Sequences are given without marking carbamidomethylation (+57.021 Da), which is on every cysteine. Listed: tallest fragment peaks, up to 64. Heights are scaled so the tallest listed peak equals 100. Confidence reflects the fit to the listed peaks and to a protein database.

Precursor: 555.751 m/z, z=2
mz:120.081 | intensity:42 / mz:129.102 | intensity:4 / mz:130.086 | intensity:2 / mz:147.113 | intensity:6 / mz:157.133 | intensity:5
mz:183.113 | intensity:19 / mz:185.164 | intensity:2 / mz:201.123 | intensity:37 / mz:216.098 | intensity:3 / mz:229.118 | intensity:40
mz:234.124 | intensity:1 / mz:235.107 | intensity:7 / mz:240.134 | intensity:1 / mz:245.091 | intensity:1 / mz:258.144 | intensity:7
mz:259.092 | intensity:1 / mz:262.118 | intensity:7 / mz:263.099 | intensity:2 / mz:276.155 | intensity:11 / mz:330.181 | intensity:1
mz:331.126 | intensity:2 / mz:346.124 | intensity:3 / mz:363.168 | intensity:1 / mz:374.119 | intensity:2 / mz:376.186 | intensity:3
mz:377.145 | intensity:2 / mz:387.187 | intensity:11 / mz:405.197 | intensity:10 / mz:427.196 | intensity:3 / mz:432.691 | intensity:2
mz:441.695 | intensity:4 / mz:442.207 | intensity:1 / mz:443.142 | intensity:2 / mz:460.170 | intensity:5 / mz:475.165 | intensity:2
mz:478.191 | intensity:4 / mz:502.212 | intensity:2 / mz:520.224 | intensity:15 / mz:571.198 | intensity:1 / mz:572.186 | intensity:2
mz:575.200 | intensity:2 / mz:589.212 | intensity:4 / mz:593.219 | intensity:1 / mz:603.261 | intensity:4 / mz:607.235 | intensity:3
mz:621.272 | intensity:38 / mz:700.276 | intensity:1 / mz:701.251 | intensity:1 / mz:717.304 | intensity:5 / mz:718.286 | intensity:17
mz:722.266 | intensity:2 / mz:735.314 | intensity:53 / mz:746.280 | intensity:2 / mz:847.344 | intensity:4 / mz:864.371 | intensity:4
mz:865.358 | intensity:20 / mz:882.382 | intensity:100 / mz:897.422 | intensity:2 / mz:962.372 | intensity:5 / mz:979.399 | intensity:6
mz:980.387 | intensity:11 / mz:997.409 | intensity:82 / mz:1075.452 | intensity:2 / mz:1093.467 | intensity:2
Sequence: LDFNTDEEK, probability 99%
Intensity explained: 88%; Cleavages seen: 8 of 8; Stretches of unproven order: none
Marked peaks: 120.081 is immonium F, 129.102 is y(1)-H2O, 130.086 is y(1)-NH3, 147.113 is y(1), 201.123 is a(2), 216.098 is internal NT, 229.118 is b(2), 234.124 is internal FN-CO, 258.144 is y(2)-H2O, 259.092 is internal EE, 262.118 is internal FN, 276.155 is y(2), 331.126 is internal NTD, 346.124 is internal TDE, 363.168 is internal FNT, 374.119 is internal DEE, 376.186 is b(3), 377.145 is internal DFN, 387.187 is y(3)-H2O, 405.197 is y(3), 432.691 is y(7)-H2O²⁺, 441.695 is y(7)²⁺, 460.170 is internal NTDE, 475.165 is internal TDEE, 478.191 is internal DFNT, 502.212 is y(4)-H2O, 520.224 is y(4), 603.261 is y(5)-H2O, 621.272 is y(5), 717.304 is y(6)-H2O, 718.286 is y(6)-NH3, 735.314 is y(6), 864.371 is y(7)-H2O, 865.358 is y(7)-NH3, 882.382 is y(7), 979.399 is y(8)-H2O, 980.387 is y(8)-NH3, 997.409 is y(8)

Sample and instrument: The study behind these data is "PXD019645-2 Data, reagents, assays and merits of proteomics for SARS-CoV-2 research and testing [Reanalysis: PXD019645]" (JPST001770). The sample was digested using trypsin. Spectra from Orbitrap Fusion Lumos.